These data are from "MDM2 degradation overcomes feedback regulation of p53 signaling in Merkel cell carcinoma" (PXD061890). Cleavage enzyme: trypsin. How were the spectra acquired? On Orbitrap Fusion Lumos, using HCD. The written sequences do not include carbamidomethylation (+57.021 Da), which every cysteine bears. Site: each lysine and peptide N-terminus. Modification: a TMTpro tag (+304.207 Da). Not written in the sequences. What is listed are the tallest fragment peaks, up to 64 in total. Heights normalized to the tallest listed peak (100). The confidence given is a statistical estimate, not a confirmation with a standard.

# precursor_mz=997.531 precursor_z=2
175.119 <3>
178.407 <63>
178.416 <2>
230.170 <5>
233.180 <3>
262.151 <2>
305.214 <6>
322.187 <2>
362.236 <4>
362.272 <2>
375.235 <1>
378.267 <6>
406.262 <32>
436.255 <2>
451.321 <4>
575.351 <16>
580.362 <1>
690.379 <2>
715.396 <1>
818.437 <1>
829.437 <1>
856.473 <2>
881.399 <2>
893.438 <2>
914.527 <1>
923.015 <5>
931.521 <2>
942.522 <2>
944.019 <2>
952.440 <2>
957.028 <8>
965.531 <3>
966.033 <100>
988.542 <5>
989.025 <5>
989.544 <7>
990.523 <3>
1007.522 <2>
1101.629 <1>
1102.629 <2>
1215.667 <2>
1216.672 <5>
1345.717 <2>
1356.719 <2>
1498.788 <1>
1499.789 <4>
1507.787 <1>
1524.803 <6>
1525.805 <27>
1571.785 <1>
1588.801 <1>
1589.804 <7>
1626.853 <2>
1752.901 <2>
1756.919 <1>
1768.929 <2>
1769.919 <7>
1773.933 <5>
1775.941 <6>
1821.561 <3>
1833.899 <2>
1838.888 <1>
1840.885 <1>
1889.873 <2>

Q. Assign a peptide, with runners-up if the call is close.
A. TPM[+15.9949]ENIGLQDSLLSR
Probability correct: 0.99

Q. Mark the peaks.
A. y1 = 175.119; y2 = 262.151; tag ion = 305.214; y3 = 375.235; a1 = 378.267; b1 = 406.262; y5 = 575.351; y6 = 690.379; b4-CH4SO = 715.396; y7 = 818.437; b5-CH4SO = 829.437; b5 = 893.438; y8 = 931.521; b6-CH4SO = 942.522; p-CH4SO++ = 965.531; y9 = 988.542; p-NH3++ = 989.025; y10 = 1101.629; y11 = 1215.667; y14-CH4SO = 1524.803; y14-NH3 = 1571.785; y14 = 1588.801

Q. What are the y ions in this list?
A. y1, y2, y3, y5, y6, y7, y8, y9, y10, y11 and y14.

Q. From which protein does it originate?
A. DNA replication licensing factor MCM3 (MCM3, P25205), residues 464 to 478.